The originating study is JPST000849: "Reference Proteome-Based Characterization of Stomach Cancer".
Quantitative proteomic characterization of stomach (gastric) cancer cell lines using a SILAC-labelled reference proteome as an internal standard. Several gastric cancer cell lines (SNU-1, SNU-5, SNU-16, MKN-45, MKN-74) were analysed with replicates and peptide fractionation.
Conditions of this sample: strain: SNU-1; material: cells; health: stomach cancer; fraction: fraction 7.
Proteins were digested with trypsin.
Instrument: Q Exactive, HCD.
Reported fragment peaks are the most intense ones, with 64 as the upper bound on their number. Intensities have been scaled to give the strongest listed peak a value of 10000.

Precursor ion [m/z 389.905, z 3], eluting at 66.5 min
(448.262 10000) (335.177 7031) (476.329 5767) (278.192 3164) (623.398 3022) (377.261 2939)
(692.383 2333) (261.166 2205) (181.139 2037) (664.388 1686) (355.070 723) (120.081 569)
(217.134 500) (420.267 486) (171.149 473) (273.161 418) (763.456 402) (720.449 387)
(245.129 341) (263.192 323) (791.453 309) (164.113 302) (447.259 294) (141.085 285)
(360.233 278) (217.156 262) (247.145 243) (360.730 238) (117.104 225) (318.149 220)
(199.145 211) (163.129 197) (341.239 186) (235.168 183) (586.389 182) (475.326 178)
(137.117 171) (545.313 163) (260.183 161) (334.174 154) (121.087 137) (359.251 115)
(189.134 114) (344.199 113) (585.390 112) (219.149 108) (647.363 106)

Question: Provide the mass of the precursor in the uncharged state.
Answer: 1166.693 Da, from (m/z − 1.00728) × 3.

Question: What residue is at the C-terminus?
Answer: R, arginine.

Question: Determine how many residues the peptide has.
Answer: It contains 10 residues.

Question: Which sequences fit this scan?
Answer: R(+6)GDLPFVVPR(+6)
Probability: 99%

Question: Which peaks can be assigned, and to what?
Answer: [(181.139, "y1"), (278.192, "y2"), (377.261, "y3"), (189.134, "y3++"), (476.329, "y4"), (623.398, "y5"), (720.449, "y6"), (360.730, "y6++"), (335.177, "b3"), (448.262, "b4"), (545.313, "b5"), (273.161, "b5++"), (692.383, "b6"), (791.453, "b7"), (163.129, "y1-H2O"), (164.113, "y1-NH3"), (260.183, "y2-H2O"), (261.166, "y2-NH3"), (359.251, "y3-H2O"), (360.233, "y3-NH3"), (318.149, "b3-NH3"), (420.267, "a4"), (664.388, "a6"), (763.456, "a7"), (171.149, "internal-VV-CO"), (199.145, "internal-VV"), (217.134, "internal-PF-CO"), (219.149, "internal-FV-CO"), (245.129, "internal-PF"), (247.145, "internal-FV"), (344.199, "internal-PFV"), (120.081, "imm. F")]

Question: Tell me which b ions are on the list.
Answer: b3, b4, b5, b6 and b7.

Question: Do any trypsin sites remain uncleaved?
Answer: No site was missed.

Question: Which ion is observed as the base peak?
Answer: The peak at m/z 448.262 comes from b4, that is, the first 4 residues (RGDL), charge 1+.